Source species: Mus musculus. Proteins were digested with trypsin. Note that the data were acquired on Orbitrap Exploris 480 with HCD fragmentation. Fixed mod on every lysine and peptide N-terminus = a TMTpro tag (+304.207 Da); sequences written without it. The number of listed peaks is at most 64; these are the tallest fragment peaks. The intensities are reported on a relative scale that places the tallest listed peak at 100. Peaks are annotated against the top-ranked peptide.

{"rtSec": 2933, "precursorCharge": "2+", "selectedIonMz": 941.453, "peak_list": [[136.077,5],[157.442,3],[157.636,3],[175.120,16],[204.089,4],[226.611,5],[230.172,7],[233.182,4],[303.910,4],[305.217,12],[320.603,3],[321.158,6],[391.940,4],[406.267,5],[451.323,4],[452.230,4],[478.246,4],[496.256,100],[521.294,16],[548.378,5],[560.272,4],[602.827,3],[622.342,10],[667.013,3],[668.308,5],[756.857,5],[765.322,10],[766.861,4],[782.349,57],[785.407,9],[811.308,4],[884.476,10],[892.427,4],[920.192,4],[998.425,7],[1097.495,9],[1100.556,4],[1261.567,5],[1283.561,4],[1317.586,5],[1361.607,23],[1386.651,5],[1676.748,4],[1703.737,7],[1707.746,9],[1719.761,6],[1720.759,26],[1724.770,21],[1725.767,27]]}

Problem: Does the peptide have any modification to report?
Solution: Negative.

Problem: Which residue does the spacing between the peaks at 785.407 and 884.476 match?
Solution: That is a gap of 99.069, so it matches valine (V) (residue mass 99.068).

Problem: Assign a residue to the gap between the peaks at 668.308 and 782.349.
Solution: Gap of 114.041 observed, consistent with residue mass 114.043 for asparagine (N).

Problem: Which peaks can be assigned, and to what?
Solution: 136.08 = imm(Y) | 175.12 = y1+ | 305.22 = whole tag | 321.16 = y2-NH3+ | 406.27 = b1+ | 478.25 = y4-H2O+ | 496.26 = y4+ | 521.29 = b2+ | 622.34 = b3+ | 668.31 = y6+ | 765.32 = y7-NH3+ | 782.35 = y7+ | 785.41 = b4+ | 884.48 = b5+ | 998.43 = y9+ | 1097.50 = y10+ | 1100.56 = b7+ | 1361.61 = y12+ | 1386.65 = b10+

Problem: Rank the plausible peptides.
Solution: TDTYVTDNGDGTYR
Confidence: 99%